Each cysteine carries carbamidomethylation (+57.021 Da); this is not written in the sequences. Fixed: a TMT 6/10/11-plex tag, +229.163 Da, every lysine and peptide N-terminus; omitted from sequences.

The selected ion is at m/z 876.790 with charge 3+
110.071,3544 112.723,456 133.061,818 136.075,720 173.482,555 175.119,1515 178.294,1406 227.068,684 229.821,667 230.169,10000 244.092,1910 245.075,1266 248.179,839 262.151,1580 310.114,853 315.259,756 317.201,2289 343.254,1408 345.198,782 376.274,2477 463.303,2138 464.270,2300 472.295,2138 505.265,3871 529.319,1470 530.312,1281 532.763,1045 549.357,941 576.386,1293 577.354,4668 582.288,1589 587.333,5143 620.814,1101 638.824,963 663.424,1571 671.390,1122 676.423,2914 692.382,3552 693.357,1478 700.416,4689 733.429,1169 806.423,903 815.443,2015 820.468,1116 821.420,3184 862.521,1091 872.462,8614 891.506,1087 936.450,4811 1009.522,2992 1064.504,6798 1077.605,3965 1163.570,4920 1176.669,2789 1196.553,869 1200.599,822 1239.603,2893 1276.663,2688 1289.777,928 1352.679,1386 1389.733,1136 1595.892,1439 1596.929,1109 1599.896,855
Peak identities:
mz,ion
376.274,y1 +K
530.312,y3 +N(-nh3)G
587.333,y4 +G
700.416,y5 +L
815.443,y6 +D
872.462,y7 +G
1009.522,y8 +H
505.265,y8++
1239.603,y10 +TE
1352.679,y11 +I
343.254,b1 +I
472.295,b2 +E
529.319,b3 +G
692.382,b4 +Y
821.420,b5 +E
936.450,b6 +D
1064.504,b7 +Q
1163.570,b8 +V
1276.663,b9 +L
1389.733,b10 +I
315.259,a1
244.092,int DQ
245.075,int ED
310.114,int HGD
110.071,immonium H
136.075,immonium Y
230.169,intact tag
Sequences that fit:
#1 IEGYEDQVLITEHGDLGN(-nh3)GK, likely, 70%
Measured neutral mass: 2627.348 Da

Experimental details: The study's record names Homo sapiens and Mus musculus. The sample: method: TMT isobaric labelling, high pH reversed-phase fractionation, nanoLC-MS/MS DDA; fraction: fraction 7. For digestion, trypsin was used. Fragmentation used: HCD.